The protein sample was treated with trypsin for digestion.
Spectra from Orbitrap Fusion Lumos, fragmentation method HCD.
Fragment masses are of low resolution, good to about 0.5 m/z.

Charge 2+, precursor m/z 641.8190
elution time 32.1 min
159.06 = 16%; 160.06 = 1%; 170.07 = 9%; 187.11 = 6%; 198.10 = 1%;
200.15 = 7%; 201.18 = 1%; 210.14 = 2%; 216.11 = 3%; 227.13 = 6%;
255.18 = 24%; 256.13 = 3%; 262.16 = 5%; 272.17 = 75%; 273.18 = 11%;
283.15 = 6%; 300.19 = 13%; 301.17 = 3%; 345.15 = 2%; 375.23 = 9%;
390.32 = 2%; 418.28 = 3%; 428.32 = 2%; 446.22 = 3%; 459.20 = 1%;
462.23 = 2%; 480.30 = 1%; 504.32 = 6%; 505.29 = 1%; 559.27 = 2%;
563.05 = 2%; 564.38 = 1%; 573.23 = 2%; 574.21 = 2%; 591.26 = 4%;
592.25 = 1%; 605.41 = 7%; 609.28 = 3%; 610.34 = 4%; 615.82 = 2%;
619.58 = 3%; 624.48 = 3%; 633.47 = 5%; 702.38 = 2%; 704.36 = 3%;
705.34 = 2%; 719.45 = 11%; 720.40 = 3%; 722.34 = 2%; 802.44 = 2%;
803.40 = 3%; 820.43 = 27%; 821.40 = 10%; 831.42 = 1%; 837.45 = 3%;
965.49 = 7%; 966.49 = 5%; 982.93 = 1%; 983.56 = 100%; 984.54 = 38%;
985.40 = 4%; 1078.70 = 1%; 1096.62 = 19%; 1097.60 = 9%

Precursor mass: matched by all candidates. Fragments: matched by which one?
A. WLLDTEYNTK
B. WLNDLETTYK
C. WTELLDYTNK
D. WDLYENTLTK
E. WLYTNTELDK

Answer: E (WLYTNTELDK).

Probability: 0.99
Labelled peaks: 262.16 [y2]; 375.23 [y3]; 504.32 [y4]; 605.41 [y5]; 719.45 [y6]; 820.43 [y7]; 983.56 [y8]; 1096.62 [y9]; 300.19 [b2]; 803.40 [y7-NH3]; 965.49 [y8-H2O]; 283.15 [b2-NH3]; 446.22 [b3-NH3]; 272.17 [a2]; 505.29 [y4 M+1]; 720.40 [y6 M+1]; 821.40 [y7 M+1]; 984.54 [y8 M+1]; 1097.60 [y9 M+1]